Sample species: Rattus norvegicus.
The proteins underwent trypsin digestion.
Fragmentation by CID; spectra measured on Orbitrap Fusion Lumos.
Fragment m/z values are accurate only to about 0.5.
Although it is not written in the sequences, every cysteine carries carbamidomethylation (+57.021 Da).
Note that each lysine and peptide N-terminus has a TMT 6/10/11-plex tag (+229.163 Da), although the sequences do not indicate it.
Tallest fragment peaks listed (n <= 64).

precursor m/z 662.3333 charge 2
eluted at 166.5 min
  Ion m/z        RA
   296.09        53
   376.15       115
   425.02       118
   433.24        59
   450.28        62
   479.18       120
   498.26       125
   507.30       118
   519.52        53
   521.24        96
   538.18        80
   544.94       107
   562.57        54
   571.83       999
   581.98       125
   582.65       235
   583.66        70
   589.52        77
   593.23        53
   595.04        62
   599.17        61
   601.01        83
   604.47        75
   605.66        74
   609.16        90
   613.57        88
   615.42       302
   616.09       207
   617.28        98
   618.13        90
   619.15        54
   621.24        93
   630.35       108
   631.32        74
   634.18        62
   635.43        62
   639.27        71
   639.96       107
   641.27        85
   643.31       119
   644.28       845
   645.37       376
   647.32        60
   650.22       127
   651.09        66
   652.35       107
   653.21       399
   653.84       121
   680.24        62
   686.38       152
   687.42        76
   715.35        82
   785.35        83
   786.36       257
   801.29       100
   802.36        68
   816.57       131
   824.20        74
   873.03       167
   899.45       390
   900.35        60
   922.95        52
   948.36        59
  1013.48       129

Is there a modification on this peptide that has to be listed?
None to report.

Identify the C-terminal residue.
Tyrosine [Y].

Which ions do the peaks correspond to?
425.02 y(3), 538.18 y(4), 609.16 y(5), 680.24 y(6), 644.28 b(4), 715.35 b(5), 786.36 b(6), 899.45 b(7), 1013.48 b(8), 653.21 precursor-H2O++, 645.37 b(4) isotope, 900.35 b(7) isotope

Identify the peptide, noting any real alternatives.
DLGEAALNEY (99%)

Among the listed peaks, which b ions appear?
b4, b5, b6, b7 and b8.

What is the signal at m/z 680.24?
m/z 680.24 is due to y(6), that is, the last 6 residues (AALNEY), charge 1+.